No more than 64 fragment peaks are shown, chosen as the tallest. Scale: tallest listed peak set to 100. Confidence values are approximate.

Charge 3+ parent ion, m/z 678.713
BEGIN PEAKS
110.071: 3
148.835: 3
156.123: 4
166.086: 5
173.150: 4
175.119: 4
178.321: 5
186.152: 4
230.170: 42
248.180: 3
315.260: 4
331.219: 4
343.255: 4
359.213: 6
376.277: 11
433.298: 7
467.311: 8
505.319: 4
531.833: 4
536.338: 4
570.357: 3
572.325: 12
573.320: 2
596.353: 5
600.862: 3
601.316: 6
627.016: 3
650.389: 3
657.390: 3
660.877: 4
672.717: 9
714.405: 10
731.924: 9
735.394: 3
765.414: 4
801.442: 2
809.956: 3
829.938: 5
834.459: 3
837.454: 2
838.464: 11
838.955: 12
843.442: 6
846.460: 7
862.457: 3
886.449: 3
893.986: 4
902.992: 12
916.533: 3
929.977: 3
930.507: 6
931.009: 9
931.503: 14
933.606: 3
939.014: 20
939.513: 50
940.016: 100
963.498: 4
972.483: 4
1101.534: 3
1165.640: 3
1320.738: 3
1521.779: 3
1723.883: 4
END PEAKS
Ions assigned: y1 +K(tmt) (376.277), y2 +E (505.319), y4 +AK(tmt) (933.606), y4++ (467.311), y5++ +E (531.833), y6++ +E (596.353), y7 +E (1320.738), y7++ (660.877), y11++ (809.956), y12++ +G (838.464), b1 +(tmt)-E (359.213), b5 (601.316), b6 +I (714.405), b7 +E (843.442), b8 +E (972.483), b9 +E (1101.534), b11++ +AK(tmt) (765.414), b12++ +E (829.938), y11-NH3++ (801.442), a1 (331.219), a5 (573.320), precursor-H2O+++ (672.717), intact tag (230.170)
Suggested sequence: (tmt)-EGGGAIEEEAK(tmt)EK(tmt) (99%)
Monoisotopic mass: 2033.1249 Da
Matched intensity: 30%
Further peaks fit a co-eluting peptide: (tmt)-INDYVEK(tmt)GSHGK(tmt) [z=3] - y2 (433.298), y3 (570.357), b3 (572.325), y4 (657.390), b4 (735.394), b5 (834.459), b6 (963.498)

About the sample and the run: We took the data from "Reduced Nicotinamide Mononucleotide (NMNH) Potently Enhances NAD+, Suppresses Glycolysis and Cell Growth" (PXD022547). The sample derives from Homo sapiens. The sample: material: cultured cells. Proteins were digested with trypsin. Setup: Orbitrap Fusion Lumos, HCD.